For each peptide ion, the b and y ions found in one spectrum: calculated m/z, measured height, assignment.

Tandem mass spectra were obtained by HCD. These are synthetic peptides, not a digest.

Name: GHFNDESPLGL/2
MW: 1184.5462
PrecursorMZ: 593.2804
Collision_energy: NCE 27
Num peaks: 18
132.102 26 y1
189.123 73 y2
195.088 5 b2
302.207 5 y3
342.156 5 b3
394.154 3 b7(2+)
399.260 54 y4
442.680 39 b8(2+)
456.199 3 b4
486.292 12 y5
499.222 9 b9(2+)
527.733 13 b10(2+)
571.226 7 b5
700.269 20 b6
787.301 100 b7
884.353 2 b8
997.437 86 b9
1054.459 38 b10

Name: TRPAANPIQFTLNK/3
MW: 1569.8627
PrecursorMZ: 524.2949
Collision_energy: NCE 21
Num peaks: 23
147.113 1 y1
258.156 2 b2
261.156 3 y2
306.167 13 b6(2+)
311.682 1 y5(2+)
354.693 79 b7(2+)
374.240 3 y3
375.711 6 y6(2+)
411.235 26 b8(2+)
426.246 1 b4
475.264 13 b9(2+)
480.779 31 y8(2+)
497.283 6 b5
537.801 2 y9(2+)
548.799 3 b10(2+)
599.322 2 b11(2+)
611.326 84 b6
622.356 23 y5
657.364 1 y12(2+)
750.414 100 y6
821.463 6 b8
863.499 3 y7
960.551 5 y8

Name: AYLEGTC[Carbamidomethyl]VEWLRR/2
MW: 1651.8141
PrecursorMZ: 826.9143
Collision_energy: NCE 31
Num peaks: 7
175.119 67 y1
235.108 67 b2
348.192 33 b3
588.801 100 y9(2+)
630.383 33 y4
709.864 33 y11(2+)
1478.710 33 b12

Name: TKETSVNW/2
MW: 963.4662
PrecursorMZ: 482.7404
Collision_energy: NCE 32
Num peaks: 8
205.097 100 y1
230.150 24 b2
319.140 41 y2
359.193 20 b3
460.240 16 b4
547.272 20 b5
646.341 30 b6
760.384 36 b7

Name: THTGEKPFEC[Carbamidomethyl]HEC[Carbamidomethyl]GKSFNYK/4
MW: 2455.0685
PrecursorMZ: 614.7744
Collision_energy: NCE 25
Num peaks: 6
239.114 54 b2
340.162 8 b3
601.592 23 y14(3+)
706.312 23 y17(3+)
739.995 100 y18(3+)
901.885 8 y14(2+)

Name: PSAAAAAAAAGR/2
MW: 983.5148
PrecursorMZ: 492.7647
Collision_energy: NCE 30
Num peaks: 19
175.119 9 y1
185.092 49 b2
232.140 4 y2
256.129 61 b3
303.178 8 y3
327.166 56 b4
374.215 18 y4
398.203 28 b5
445.252 41 y5
469.241 16 b6
516.289 73 y6
540.278 8 b7
587.326 100 y7
611.315 3 b8
658.363 92 y8
682.352 1 b9
729.400 57 y9
800.437 65 y10
887.469 67 y11